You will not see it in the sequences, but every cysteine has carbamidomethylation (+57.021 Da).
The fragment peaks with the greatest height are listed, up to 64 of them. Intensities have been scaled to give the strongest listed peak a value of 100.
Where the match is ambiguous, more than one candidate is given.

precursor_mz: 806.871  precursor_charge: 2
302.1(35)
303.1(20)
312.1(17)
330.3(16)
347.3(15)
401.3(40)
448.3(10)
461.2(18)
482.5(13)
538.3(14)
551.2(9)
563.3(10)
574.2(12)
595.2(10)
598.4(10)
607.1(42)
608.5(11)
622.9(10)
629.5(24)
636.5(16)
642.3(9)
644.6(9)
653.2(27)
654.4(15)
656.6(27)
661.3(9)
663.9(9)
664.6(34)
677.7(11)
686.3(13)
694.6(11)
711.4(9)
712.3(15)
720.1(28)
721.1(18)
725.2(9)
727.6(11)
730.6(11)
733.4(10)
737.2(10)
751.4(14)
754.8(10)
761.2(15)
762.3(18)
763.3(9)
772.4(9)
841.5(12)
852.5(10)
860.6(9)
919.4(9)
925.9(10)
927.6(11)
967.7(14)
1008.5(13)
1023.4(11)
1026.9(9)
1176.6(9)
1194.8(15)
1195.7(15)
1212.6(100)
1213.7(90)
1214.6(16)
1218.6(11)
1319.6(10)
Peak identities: 302.1 (b2), 401.3 (b3), 448.3 (y4-H2O), 607.1 (y11 2+), 686.3 (b6), 725.2 (y6), 927.6 (y8), 1212.6 (y11), 1213.7 (y11 M+1), 1218.6 (b11), 1319.6 (b12)
Sequences that fit:
- (ac)-MQVPSTSDCVATFK, probability 99%
Mods: acetylation on the N-terminus | Molecular formula: C68H109N17O24S2 | Theoretical neutral mass: 1611.7273 Da | Share of listed intensity explained: 34% | Protein: GTP-binding nuclear protein (C3747_137g57, A0A2V2WJU9) | Residues: 1-14 | Order taken from the database: M1-Q2, P4-T6, S7-D8, C9-A11, F13-K14

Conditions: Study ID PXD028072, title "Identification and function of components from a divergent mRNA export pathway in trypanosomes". Sample species: Trypanosoma cruzi Dm28c. The sample: strain: Dm28c; treatment: pull-down bait TceIF4AIII. The proteins were cleaved with trypsin. Acquired on LTQ Orbitrap XL ETD. MS2 resolution: low (0.5 m/z tolerance).